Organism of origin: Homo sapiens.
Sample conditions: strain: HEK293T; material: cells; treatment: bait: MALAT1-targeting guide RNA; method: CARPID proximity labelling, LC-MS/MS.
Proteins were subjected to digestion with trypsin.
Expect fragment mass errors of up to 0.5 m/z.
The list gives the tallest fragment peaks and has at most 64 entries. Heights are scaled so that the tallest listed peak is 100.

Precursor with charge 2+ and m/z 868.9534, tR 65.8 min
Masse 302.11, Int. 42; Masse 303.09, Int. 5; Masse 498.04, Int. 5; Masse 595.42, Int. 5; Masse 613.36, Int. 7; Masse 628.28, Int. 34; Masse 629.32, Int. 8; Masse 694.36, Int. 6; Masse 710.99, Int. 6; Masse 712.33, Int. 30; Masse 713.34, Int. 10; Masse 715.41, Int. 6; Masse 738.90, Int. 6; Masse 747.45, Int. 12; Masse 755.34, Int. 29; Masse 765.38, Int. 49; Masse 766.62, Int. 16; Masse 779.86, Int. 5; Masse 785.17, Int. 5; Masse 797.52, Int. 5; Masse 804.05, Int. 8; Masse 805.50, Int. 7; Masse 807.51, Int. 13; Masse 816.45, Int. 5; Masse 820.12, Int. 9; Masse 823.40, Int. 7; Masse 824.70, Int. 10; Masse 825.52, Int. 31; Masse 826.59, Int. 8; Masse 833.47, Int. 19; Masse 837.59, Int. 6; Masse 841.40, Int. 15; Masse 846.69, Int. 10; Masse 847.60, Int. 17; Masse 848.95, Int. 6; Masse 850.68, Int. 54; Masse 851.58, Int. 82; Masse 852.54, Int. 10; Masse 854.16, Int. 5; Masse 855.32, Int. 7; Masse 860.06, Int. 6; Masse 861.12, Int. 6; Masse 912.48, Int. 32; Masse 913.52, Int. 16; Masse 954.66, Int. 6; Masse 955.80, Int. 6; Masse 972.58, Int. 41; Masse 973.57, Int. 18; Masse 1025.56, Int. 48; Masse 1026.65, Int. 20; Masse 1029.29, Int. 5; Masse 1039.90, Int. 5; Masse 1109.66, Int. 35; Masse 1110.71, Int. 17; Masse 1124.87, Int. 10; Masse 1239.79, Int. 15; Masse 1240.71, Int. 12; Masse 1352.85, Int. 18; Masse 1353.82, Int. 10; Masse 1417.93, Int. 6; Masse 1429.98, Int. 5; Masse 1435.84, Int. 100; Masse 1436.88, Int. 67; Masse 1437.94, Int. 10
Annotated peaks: 302.11 y2 +PW | 628.28 y5 +PTQ | 765.38 y6 +H | 912.48 y7 +F | 1025.56 y8 +I | 1239.79 y10 +DV | 1352.85 y11 +L | 613.36 b6 | 712.33 b7 +V | 825.52 b8 +I | 972.58 b9 +F | 1109.66 b10 +H | 1435.84 b13 +PTQ | 747.45 y6-H2O | 595.42 b6-H2O | 694.36 b7-H2O | 807.51 b8-H2O | 954.66 b9-H2O | 1417.93 b13-H2O | 797.52 a8 | 860.06 prec-H2O++ | 629.32 y5 13C | 713.34 b7 13C | 826.59 b8 13C | 913.52 y7 13C | 973.57 b9 13C | 1026.65 y8 13C | 1110.71 b10 13C | 1240.71 y10 13C | 1353.82 y11 13C | 1436.88 b13 13C
Assignment: DLGVLDVIFHPTQPW 0.99
PTMs: none | Monoisotopic mass: 1735.8934 Da | Error: -0.6 ppm | Bond coverage: 8 of 14 | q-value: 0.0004 | From protein: Ribosome biogenesis protein BOP1 (BOP1, Q14137) | Position in protein: 718-732 | Protein's organism: Homo sapiens | Stretches of unproven order: D1-V4, P11-Q13, P14-W15